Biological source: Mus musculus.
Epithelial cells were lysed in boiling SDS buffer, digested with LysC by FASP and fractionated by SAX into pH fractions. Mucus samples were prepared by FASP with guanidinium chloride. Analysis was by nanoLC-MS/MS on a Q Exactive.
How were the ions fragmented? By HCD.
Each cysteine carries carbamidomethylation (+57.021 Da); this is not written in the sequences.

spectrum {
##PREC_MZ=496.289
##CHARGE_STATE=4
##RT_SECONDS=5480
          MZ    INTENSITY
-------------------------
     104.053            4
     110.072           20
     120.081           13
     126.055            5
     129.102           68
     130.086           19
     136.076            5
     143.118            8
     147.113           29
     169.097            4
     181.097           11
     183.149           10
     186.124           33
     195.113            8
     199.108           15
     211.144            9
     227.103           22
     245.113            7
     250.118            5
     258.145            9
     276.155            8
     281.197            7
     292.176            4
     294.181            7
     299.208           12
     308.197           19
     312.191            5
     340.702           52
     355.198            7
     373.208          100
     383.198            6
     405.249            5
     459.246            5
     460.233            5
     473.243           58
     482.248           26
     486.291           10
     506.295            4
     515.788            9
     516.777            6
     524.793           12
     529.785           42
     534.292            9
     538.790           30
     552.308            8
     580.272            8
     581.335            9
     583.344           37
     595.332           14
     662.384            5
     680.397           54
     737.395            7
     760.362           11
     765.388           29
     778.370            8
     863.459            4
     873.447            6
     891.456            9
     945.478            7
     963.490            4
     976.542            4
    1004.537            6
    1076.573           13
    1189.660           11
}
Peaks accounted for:
373.208	y3+
129.102	y1-H2O+
473.243	b9-H2O++
680.397	y6+
340.702	y6++
529.785	b10-H2O++
583.344	y5+
186.124	b2+
538.790	b10++
147.113	y1+
765.388	b7+
482.248	b9++
227.103	int PE
110.072	H immonium
308.197	int IPP
130.086	y1-NH3+
199.108	int PT
595.332	b11++
1076.573	b10+
299.208	b3+
1189.660	b11+
181.097	int PT-H2O
486.291	y4+
183.149	int IP-CO
258.145	y2-H2O+
534.292	int PPLPE
211.144	int IP
276.155	y2+
195.113	int PP
945.478	b9-H2O+
294.181	int PTL-H2O
737.395	a7+
355.198	y3-H2O+
281.197	b3-H2O+
383.198	b7++
662.384	y6-H2O+
405.249	int PPLP
312.191	int PTL
292.176	y5++
963.490	b9+
169.097	b2-NH3+
Best candidate: GKLEEAHPTLIIPPLPEK (near certain)
Modified residues: none | Elemental formula: C92H152N22O26 | Protein match: Sorting nexin-7 (Snx7, Q9CY18) | Protein positions: 82-99 | Neutral mass: 1981.127 Da | Order not fixed by the main ion series: G1-K2, E4-H7, P8-T9